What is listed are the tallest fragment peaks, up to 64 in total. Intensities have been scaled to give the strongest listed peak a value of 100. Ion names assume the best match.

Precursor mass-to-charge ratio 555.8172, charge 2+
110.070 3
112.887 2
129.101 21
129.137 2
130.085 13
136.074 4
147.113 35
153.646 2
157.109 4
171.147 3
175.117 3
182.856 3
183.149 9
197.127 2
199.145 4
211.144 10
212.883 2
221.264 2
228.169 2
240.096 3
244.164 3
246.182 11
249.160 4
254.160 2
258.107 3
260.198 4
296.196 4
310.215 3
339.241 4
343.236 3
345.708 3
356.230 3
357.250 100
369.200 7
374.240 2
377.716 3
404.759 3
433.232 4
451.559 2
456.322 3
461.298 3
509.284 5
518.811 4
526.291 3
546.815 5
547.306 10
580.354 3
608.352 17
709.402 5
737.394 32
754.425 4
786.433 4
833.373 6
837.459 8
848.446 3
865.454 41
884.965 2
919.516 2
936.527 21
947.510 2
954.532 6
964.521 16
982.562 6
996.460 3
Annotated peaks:
b8	865.45
y1	147.11
b7	737.39
y1-H2O	129.10
a9	936.53
b6	608.35
b9	964.52
y1-NH3	130.09
y2	246.18
prec-NH3++	547.31
a8	837.46
b7++	369.20
y9	954.53
prec-H2O++	546.82
a7	709.40
b5	509.28
b8++	433.23
y7	786.43
a6	580.35
y3-H2O	356.23
int. EQ-H2O	240.10
int. EQ	258.11
b2	254.16
y3	374.24
y2-H2O	228.17
Call: RPAPSVEQVK (99%)
PTMs: none
Matched intensity: 54%
Bond coverage: 8 of 9
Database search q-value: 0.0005
Taxon: Saccharomyces cerevisiae
Termini: one end was not made by the enzyme
Stretches of unproven order: P4-S5

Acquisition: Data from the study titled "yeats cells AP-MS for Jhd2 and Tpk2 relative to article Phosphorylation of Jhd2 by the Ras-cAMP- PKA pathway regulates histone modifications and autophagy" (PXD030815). Material from Saccharomyces cerevisiae was analysed. Sample details: material: affinity-purified protein complexes from cell lysate; medium: YPD rich medium; time: grown to OD600 1.0; extract: anti-FLAG or IgG bead affinity purification, on-bead trypsin digest. Digested with trypsin. The instrument in this experiment was Q Exactive HF; ions were fragmented by HCD.